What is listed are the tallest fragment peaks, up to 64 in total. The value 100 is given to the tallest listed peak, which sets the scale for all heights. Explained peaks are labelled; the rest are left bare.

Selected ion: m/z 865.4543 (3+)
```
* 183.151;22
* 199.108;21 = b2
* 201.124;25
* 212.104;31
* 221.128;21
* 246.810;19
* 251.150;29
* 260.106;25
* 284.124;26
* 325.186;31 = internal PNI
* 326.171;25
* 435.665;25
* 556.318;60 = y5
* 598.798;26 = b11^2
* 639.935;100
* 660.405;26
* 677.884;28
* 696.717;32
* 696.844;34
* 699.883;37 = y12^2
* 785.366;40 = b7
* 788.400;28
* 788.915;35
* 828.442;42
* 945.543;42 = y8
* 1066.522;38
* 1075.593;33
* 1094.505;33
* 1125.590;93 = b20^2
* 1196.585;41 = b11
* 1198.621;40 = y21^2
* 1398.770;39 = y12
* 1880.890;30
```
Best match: TPVDDKEPQSVPNIEYLLPNIGR
Estimated confidence: strong, 90%
Competing matches: -
Modified residues: none; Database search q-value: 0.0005; Source protein: Rho GTPase-activating protein 23 (Arhgap23, Q69ZH9); Neutral mass: 2593.341 Da; Order not shown by the fragments: T1-P2, V3-E7, P8-V11, P12-E15, Y16-L18, P19-N20, I21-R23

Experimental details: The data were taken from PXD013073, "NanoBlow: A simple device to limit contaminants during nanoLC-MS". The sample comes from Mus musculus. Sample conditions: material: brain tryptic digest; dose: 100 ng peptide injected. Proteolysis was carried out with trypsin. The fragmentation method was HCD, and the measurements were made on Q Exactive.